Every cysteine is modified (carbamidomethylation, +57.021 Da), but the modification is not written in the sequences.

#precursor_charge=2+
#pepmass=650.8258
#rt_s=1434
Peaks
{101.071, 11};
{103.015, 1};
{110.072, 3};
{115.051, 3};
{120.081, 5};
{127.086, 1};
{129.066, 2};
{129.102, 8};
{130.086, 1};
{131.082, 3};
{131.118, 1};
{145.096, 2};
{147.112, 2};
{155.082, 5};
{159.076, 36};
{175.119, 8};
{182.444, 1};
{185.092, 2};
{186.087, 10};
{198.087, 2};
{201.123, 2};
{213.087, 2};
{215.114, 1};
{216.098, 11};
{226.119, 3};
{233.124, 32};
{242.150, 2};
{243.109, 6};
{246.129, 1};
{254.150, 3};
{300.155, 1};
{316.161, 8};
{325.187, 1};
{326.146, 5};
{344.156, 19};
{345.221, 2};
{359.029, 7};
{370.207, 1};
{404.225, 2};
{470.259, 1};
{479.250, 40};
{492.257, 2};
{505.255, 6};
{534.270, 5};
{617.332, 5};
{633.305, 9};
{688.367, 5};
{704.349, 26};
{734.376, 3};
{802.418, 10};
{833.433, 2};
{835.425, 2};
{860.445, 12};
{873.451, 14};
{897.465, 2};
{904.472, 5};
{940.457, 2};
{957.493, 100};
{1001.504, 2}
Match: TGGQPGVAQCGLR - 99%
PTMs: only the fixed ones; Formula: C52H89N19O18S; Calculated mass: 1299.6354 Da; Error: +1.3 ppm; Intensity explained: 68%; From protein: ER membrane protein complex subunit 1 (TGGT1_205740, S7W350); Precursor neutral mass: 1299.637 Da
Fragment matches: 101.071 -> imm Q, 115.051 -> internal GG, 127.086 -> internal PG-CO, 131.082 -> a2, 155.082 -> internal PG, 159.076 -> b2, 175.119 -> y1, 186.087 -> internal GQ, 198.087 -> b3-H2O, 216.098 -> b3, 226.119 -> internal QP, 243.109 -> internal GGQ, 254.150 -> internal PGV, 316.161 -> a4, 325.187 -> internal PGVA, 326.146 -> b4-H2O, 344.156 -> b4, 345.221 -> y3, 479.250 -> y9(2+), 505.255 -> y4, 704.349 -> y6, 860.445 -> y8, 957.493 -> y9

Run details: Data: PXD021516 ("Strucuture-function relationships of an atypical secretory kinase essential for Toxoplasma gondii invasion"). The sample comes from Toxoplasma gondii GT1. Toxoplasma gondii tachyzoites with the rhoptry kinase RON13 knocked down were compared with parental parasites. RON4 was immunoprecipitated and analysed by mass spectrometry to study the RON complex. The study aims to show how RON13 affects phosphorylation and invasion. Protein digestion was performed with trypsin. Data acquired on Q Exactive Plus.